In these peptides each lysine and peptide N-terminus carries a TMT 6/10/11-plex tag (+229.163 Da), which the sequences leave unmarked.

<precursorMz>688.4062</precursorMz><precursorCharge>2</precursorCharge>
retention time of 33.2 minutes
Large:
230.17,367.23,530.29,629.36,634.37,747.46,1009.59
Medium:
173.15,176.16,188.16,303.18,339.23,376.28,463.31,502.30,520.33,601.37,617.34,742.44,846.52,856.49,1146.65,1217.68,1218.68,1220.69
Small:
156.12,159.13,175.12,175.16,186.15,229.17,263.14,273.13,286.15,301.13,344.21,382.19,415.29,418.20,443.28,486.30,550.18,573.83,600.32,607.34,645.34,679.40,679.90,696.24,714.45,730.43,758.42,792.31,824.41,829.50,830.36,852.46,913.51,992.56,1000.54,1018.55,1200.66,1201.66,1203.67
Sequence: HYVLNGSK
Posterior probability: 0.50
Not ruled out: HYVINGSK - 0.50
Observed mass: 1374.798 Da
Interpreted peaks, taking the likeliest candidate: 230.17 [tag ion]; 367.23 [b1]; 530.29 [b2]; 747.46 [y5]; 629.36 [b3]; 634.37 [y4]; 1009.59 [y7]; 846.52 [y6]; 520.33 [y3]; 339.23 [a1]; 376.28 [y1]; 742.44 [b4]; 502.30 [a2]; 856.49 [b5]; 463.31 [y2]; 601.37 [a3]; 617.34 [y4-NH3]; 679.90 [parent-NH3^2]; 913.51 [b6]; 992.56 [y7-NH3]; 730.43 [y5-NH3]; 714.45 [a4]; 1000.54 [b7]; 263.14 [internal YV]; 829.50 [y6-NH3]; 679.40 [parent-H2O^2]

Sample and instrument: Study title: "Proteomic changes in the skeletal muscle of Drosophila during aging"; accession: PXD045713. Sample from Drosophila melanogaster. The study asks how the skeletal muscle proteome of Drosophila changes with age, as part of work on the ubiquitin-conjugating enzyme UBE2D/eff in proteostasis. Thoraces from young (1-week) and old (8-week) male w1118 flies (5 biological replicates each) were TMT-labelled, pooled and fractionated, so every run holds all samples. Sample conditions: run type: fraction series; strain: w1118; material: thorax (skeletal muscle), male; mixed conditions: age 1 week and 8 weeks; fraction: 3. Proteins were cut into peptides with trypsin. The mass spectrometer used was Orbitrap Fusion, with HCD as the fragmentation method.